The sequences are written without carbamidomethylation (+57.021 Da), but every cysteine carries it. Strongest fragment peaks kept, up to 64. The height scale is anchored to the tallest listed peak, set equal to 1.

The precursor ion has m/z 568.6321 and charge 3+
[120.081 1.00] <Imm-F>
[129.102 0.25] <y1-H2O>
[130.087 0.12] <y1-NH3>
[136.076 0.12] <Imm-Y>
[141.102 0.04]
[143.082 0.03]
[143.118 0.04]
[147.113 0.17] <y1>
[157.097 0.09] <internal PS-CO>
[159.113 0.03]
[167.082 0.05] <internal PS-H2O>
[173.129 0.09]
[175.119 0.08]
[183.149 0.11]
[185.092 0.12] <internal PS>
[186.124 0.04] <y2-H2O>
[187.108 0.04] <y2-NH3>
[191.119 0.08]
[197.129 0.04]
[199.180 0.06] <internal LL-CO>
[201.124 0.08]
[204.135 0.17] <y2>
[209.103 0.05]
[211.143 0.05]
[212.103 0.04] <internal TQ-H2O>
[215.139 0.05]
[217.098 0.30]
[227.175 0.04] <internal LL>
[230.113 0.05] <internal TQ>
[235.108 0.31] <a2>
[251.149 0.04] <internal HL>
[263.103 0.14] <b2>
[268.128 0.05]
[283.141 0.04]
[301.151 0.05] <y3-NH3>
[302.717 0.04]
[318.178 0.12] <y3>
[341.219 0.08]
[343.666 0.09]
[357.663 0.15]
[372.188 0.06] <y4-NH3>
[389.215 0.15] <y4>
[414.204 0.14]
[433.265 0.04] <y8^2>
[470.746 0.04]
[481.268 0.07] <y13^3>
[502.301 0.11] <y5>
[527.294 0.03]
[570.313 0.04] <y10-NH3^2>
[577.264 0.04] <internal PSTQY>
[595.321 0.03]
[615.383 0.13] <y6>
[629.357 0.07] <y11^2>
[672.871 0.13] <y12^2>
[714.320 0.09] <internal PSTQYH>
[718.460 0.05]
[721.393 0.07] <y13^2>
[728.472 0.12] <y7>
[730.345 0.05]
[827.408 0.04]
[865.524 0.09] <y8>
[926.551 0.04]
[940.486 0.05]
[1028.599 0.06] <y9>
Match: FDPSTQYHLLLANGK
Chance of being right: 0.99
Mods: none; Molecular formula: C78H118N20O23; Monoisotopic mass: 1702.8679 Da; Precursor mass error: +3.9 ppm; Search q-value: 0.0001; From protein: DOMON domain-containing protein (C13B4.1, A0A486WXC8); Protein positions: 152-166; Species: Caenorhabditis elegans; Observed mass: 1702.874 Da; Residues whose order the peaks leave open: F1-D2, T5-Q6

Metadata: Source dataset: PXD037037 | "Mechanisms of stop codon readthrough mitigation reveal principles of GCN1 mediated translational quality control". The study's record names Caenorhabditis elegans and Homo sapiens. The digesting enzyme was trypsin. The peptide ions were fragmented by HCD; the mass spectrometer was Q Exactive HF.